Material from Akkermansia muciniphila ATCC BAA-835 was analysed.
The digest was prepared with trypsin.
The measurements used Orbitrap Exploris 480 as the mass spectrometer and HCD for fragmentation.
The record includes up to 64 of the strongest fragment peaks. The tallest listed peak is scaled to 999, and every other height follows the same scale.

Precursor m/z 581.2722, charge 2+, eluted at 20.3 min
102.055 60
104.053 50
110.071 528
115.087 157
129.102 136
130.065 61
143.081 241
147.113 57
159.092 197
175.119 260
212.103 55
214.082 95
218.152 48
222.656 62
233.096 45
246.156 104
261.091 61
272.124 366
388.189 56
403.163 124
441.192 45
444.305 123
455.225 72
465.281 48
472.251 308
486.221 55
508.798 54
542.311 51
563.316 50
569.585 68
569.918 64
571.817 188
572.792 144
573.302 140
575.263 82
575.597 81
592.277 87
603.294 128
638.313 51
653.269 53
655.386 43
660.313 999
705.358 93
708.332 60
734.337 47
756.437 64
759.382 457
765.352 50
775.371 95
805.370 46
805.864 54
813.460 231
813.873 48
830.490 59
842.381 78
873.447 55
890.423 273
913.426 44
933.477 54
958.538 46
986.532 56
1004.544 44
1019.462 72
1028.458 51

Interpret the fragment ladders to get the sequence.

With a charge of 2+, the precursor at m/z 581.2722 amounts to 1160.530 Da as a neutral molecule.

y series, read from the C-terminus, beginning at water plus a proton (19.018):
y1 175.119: +156.101 = R
y2 246.156: +71.037 = A
y4 472.251: +226.095 = possibly E + P
y5 603.294: +131.043 = M
y6 660.313: +57.019 = G
y7 759.382: +99.069 = V
y8 890.423: +131.041 = M
y9 1019.462: +129.039 = E
MH+ minus the last y ion: 142.08 = a mass that would fit A + A

b series, N-terminal residue first, counted from a proton (1.007):
b2 143.081: +142.074 = a mass that would fit A + A
b3 272.124: +129.043 = E
b4 403.163: +131.039 = M

From these steps alone: [142.074]EMVGM[226.095]AR.

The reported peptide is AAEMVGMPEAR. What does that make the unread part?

AA weighs 142.074, for the gap of 142.074.
PE weighs 226.095, for the gap of 226.095.
The whole peptide comes to 1160.532 Da, against 1160.530 measured.

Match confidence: high
Identified fragments: 102.055 (imm. E), 104.053 (imm. M), 115.087 (a2), 143.081 (b2), 175.119 (y1), 233.096 (internal EM-28), 246.156 (y2), 261.091 (internal EM), 272.124 (b3), 403.163 (b4), 455.225 (y4-17), 472.251 (y4), 603.294 (y5), 660.313 (y6), 759.382 (y7), 890.423 (y8), 1019.462 (y9)